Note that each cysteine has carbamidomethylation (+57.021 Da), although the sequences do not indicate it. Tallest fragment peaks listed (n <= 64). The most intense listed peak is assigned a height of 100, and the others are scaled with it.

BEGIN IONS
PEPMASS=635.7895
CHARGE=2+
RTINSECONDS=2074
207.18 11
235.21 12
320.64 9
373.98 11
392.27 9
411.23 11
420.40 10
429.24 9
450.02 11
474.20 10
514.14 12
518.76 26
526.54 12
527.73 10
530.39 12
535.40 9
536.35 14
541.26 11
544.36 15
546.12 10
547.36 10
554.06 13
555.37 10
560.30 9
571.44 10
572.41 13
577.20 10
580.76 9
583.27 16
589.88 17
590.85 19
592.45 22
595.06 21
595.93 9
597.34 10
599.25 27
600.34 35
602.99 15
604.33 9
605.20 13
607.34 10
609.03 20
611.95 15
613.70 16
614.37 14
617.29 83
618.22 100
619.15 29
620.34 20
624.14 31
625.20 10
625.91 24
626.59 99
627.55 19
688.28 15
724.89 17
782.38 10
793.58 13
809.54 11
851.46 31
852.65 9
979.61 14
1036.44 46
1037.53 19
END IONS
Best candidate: AYGGAYDVM(+15.99)SSK(+6.02)
Probability: 0.99
Theoretical neutral mass: 1269.5643 Da | Precursor mass error: +0.1 ppm | Matched intensity: 29% | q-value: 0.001 | From protein: Propionyl-CoA carboxylase beta chain, mitochondrial (PCCB, P05166) | Taxon: Homo sapiens | Order not fixed by the main ion series: G4-A5, D7-V8, M9-K12
Annotation:
| m/z | ion |
|---|---|
| 207.18 | a2 |
| 235.21 | b2 |
| 392.27 | a5 |
| 474.20 | y4 |
| 518.76 | y10++ |
| 583.27 | b6 |
| 600.34 | y11++ |
| 626.59 | prec-H2O++ |
| 688.28 | y6 |
| 851.46 | y7 |
| 852.65 | y7 isotope |
| 979.61 | y9 |
| 1036.44 | y10 |
| 1037.53 | y10 isotope |

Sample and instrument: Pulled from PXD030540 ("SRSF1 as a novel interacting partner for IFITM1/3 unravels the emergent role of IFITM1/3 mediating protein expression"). Sample origin: Homo sapiens. Sample details: strain: SiHa; material: cell lysate streptavidin pull-down eluate; time: 24 h after transfection; extract: streptavidin affinity purification; silac mix: SBP-IFITM1 pull-down vs SBP-empty vector pull-down. Protein cleavage by trypsin. Fragmentation: CID; instrument: LTQ Orbitrap Elite. The fragment scans are low resolution (about ±0.5 m/z).